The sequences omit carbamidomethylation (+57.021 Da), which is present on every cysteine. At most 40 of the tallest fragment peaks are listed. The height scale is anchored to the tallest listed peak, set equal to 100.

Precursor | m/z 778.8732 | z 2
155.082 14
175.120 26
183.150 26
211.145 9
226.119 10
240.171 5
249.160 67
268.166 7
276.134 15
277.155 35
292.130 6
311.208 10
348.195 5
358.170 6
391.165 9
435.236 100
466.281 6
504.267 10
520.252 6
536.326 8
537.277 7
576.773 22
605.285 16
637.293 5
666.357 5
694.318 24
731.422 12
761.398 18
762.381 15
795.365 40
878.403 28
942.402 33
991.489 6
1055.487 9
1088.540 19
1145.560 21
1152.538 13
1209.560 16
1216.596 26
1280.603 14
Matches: {"LYAGPIM(ox)TGSDPYR": 0.99}
Explained intensity: 84%
Cleavages seen: 10 of 13
Organism: Bombyx mori
Residues whose order the peaks leave open: L1-Y2, S10-D11, P12-Y13
Matched peaks: {"int(GP)": 155.082, "y1": 175.120, "int(PI-CO)": 183.150, "int(PI)": 211.145, "int(AGP)": 226.119, "a2": 249.160, "int(GPI)": 268.166, "b2": 277.155, "int(YAG)": 292.130, "b3": 348.195, "y3": 435.236, "y10++": 576.773, "y11++": 605.285, "y5": 637.293, "y6": 694.318, "b7": 762.381, "y7": 795.365, "y8-CH4SO": 878.403, "y8": 942.402, "y9-CH4SO": 991.489, "y9": 1055.487, "y10-CH4SO": 1088.540, "y11-CH4SO": 1145.560, "y10": 1152.538, "y11": 1209.560, "y12-CH4SO": 1216.596, "y12": 1280.603}

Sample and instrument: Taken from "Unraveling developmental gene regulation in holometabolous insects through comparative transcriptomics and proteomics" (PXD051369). The sample is from Bombyx mori. Sample details: material: whole animal; time: pupa, day 3 post-pupation; stage: pupa. Digest: trypsin. Instrument = Orbitrap Exploris 480; fragmentation = HCD.